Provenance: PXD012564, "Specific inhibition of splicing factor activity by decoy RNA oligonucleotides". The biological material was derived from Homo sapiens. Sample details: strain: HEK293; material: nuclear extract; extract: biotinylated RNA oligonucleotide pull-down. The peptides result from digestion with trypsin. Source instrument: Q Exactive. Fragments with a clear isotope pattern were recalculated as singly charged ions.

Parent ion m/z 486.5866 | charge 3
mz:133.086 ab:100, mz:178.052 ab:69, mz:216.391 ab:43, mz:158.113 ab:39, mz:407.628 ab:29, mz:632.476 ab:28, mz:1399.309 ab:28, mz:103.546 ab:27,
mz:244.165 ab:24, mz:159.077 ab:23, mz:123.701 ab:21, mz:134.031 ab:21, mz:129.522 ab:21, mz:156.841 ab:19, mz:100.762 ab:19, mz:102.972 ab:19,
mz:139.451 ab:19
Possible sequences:
1. SAASKTMNIYFPK (60%)
Peak assignments:
| m/z | ion |
|---|---|
| 244.17 | y2 |
| 159.08 | b2 |